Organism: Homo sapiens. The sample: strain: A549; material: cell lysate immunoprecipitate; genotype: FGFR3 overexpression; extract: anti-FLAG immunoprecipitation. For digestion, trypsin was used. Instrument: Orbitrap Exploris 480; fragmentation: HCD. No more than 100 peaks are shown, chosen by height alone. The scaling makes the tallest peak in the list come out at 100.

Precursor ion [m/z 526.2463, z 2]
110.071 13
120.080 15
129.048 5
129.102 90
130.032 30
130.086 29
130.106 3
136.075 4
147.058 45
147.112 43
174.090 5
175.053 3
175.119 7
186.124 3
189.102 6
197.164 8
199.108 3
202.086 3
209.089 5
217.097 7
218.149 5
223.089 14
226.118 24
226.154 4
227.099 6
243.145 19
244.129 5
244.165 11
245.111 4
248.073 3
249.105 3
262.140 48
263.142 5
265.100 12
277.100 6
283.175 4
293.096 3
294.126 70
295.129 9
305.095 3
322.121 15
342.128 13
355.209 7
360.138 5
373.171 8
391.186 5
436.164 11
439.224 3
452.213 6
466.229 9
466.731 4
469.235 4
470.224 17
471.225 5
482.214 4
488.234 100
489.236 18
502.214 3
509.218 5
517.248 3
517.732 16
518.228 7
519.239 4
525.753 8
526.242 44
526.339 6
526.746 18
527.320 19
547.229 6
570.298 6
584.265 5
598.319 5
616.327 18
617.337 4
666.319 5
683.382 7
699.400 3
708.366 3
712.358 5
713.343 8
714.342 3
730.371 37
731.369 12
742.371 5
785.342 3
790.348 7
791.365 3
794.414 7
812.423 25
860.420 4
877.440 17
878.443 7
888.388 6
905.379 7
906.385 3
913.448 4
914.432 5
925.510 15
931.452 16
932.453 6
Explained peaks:
- 147.112: y1 +K
- 262.140: y2 +D
- 391.186: y3 +E
- 488.234: y4 +P
- 616.327: y5 +K
- 730.371: y6 +N
- 877.440: y7 +F
- 439.224: y7^2
- 322.121: b2 +C[+71.0371]F
- 436.164: b3 +N
- 790.348: b6 +KPE
- 905.379: b7 +D
- 129.102: y1-18
- 130.086: y1-17
- 244.129: y2-18
- 245.111: y2-17
- 373.171: y3-18
- 470.224: y4-18
- 598.319: y5-18
- 712.358: y6-18
- 713.343: y6-17
- 860.420: y7-17
- 547.229: b4-17
- 147.058: a1
- 294.126: a2
- 517.248: precursor-18^2
- 517.732: precursor-17^2
- 226.154: KP internal
- 243.145: NK internal
- 342.128: PED internal
- 120.080: imm(F)
- 130.106: y1-18+i
- 263.142: y2+i
- 295.129: a2+i
- 471.225: y4-18+i
- 489.236: y4+i
- 518.228: precursor-17^2+i
- 617.337: y5+i
- 714.342: y6-17+i
- 731.369: y6+i
- 878.443: y7+i
- 906.385: b7+i
Call: C[+71.0371]FNKPEDK (good, 90%)
Protein: Ubiquitin-ribosomal protein eS31 fusion protein (RPS27A, P62979)
Protein's organism: Homo sapiens
Measured neutral mass: 1050.478 Da